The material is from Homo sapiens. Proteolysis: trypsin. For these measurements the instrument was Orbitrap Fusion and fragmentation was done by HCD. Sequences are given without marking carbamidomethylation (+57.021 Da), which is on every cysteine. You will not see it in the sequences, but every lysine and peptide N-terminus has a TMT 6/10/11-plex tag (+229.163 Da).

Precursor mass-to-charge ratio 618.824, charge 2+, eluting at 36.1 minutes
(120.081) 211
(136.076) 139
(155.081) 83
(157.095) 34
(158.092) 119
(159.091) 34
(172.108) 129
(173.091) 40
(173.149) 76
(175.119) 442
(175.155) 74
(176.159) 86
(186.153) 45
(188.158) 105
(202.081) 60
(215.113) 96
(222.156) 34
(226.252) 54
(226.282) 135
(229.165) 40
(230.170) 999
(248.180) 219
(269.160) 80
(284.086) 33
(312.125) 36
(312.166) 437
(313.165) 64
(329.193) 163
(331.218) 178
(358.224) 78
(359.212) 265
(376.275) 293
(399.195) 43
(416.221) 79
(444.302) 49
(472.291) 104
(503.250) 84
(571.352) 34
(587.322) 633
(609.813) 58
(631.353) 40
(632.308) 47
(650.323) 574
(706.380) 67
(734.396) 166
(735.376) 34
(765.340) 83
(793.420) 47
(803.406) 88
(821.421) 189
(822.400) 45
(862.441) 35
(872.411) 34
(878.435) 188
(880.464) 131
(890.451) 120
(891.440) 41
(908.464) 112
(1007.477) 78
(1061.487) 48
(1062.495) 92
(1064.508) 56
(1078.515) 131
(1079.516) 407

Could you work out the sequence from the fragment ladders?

With a charge of 2+, the precursor at m/z 618.824 amounts to 1235.633 Da as a neutral molecule.

The y-ion series, read from the C-terminus, with a start of 19.018 (water plus a proton):
y1 175.119: +156.101 = R
y3 329.193: +154.074 = a gap consistent with G + P
y4 416.221: +87.028 = S
y5 503.250: +87.029 = S
y6 650.323: +147.073 = F
y7 765.340: +115.017 = D
y8 878.435: +113.095 = L/I
From the final y ion to the whole peptide (MH+): 358.21 = E with the terminal +229.16

b ladder, starting at 1.007 for a proton, read from the N-terminus:
b1 359.212: +358.205 = E with the terminal +229.16
b2 472.291: +113.079 = L/I
b3 587.322: +115.031 = D
b4 734.396: +147.074 = F
b5 821.421: +87.025 = S
b6 908.464: +87.043 = S
Delta mass, final b ion to full peptide (MH+ minus water): 310.17 = an open gap

The steps fix ELDFSS(154.074 Da)R, where a mass stands for residues that they leave open. L is written for L/I.

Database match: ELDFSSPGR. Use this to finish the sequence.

PG weighs 154.074, for the gap of 154.074.
Its calculated mass is 1235.635 Da, and the precursor gives 1235.633.

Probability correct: 99%
Annotation:
- 230.170: tag ion
- 587.322: b3
- 650.323: y6
- 175.119: y1
- 312.166: y3-NH3
- 359.212: b1
- 120.081: F immonium
- 821.421: b5
- 878.435: y8
- 331.218: a1
- 734.396: b4
- 329.193: y3
- 880.464: a6
- 890.451: b6-H2O
- 158.092: y1-NH3
- 908.464: b6
- 472.291: b2
- 215.113: y2-NH3
- 803.406: b5-H2O
- 503.250: y5
- 155.081: PG internal
- 765.340: y7
- 416.221: y4
- 609.813: parent-H2O++
- 444.302: a2
- 632.308: y6-H2O
- 399.195: y4-NH3